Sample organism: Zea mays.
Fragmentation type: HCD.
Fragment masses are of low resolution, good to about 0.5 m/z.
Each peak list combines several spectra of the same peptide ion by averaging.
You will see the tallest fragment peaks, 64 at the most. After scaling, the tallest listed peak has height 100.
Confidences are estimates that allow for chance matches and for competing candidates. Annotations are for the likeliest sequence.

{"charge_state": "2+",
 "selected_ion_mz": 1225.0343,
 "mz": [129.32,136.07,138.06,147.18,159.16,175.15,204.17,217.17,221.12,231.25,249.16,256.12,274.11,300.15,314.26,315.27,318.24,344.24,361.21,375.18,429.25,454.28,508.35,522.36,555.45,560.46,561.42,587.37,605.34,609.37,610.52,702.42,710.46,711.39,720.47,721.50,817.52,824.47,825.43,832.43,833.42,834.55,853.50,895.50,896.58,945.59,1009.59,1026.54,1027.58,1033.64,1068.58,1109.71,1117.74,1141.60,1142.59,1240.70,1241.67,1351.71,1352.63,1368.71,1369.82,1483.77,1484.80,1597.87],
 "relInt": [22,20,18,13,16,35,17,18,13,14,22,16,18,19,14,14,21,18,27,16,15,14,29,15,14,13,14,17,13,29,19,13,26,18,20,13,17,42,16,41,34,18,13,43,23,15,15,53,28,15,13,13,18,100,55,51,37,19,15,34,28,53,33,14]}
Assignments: 175.15 y1 +R; 361.21 y2 +W; 508.35 y3 +F; 609.37 y4 +T; 710.46 y5 +T; 824.47 y6 +N; 895.50 y7 +A; 1026.54 y8 +M; 1141.60 y9 +D; 1240.70 y10 +V; 1368.71 y11 +Q; 1483.77 y12 +D; 249.16 b2 +FT; 522.36 b5 +SAD; 853.50 b8 +TDD; 344.24 y2-NH3; 1009.59 y8-NH3; 1351.71 y11-NH3; 231.25 b2-H2O; 318.24 b3-H2O; 605.34 b6-H2O; 720.47 b7-H2O; 221.12 a2; 159.16 immonium W; 896.58 y7 iso1; 1027.58 y8 iso1; 1142.59 y9 iso1; 1241.67 y10 iso1; 1352.63 y11-NH3 iso1; 1369.82 y11 iso1; 1484.80 y12 iso1
Top hit: FTSADTDDLDQVDMANTTFWR - very high
Modified residues: none
Calculated monoisotopic mass: 2448.0540 Da
Share of listed intensity explained: 62%